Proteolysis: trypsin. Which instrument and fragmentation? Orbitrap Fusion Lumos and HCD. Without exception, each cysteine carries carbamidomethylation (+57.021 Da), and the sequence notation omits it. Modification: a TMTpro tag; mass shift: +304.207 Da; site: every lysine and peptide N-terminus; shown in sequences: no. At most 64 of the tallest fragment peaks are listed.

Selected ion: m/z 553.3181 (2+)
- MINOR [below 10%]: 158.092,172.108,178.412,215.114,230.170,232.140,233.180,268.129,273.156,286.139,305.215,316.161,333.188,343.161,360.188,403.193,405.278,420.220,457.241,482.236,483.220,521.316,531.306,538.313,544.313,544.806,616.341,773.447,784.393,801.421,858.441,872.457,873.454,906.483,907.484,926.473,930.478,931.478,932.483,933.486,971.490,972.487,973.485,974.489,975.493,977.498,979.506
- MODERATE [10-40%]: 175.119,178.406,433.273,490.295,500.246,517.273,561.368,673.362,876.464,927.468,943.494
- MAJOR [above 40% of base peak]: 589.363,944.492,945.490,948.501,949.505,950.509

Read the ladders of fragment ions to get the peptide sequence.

Converting the precursor at m/z 553.3181 (2+) to neutral mass gives 1104.622 Da.

y series, read from the C-terminus, beginning at water plus a proton (19.018):
y1 175.119: +156.101 = R
y2 232.140: +57.021 = G
y3 333.188: +101.048 = T
y4 420.220: +87.032 = S
y5 517.273: +97.053 = P
y6 616.341: +99.068 = V
y7 673.362: +57.021 = G
Difference between MH+ and the last y ion: 432.27 = Q with the terminal +304.21

The b series is read from the N-terminus and starts from a proton (1.007):
b1 433.273: +432.266 = Q with the terminal +304.21
b2 490.295: +57.022 = G
b3 589.363: +99.068 = V
b5 773.447: +184.084 = a gap that may be P + S (this step gives no order)
(MH+ - H2O) less the final b ion: 314.17 = a gap that this step does not resolve

QGVPSTGR is the matched peptide, and its calculated mass is 1104.621 Da.

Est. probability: 0.99
Annotation: [(158.092, "y1-NH3"), (175.119, "y1"), (215.114, "y2-NH3"), (232.140, "y2"), (268.129, "internal-PST-H2O"), (286.139, "internal-PST"), (305.215, "cleaved tag"), (316.161, "y3-NH3"), (333.188, "y3"), (343.161, "internal-PSTG"), (403.193, "y4-NH3"), (405.278, "a1"), (420.220, "y4"), (433.273, "b1"), (490.295, "b2"), (500.246, "y5-NH3"), (517.273, "y5"), (544.313, "p-H2O++"), (544.806, "p-NH3++"), (561.368, "a3"), (589.363, "b3"), (616.341, "y6"), (673.362, "y7"), (773.447, "b5")]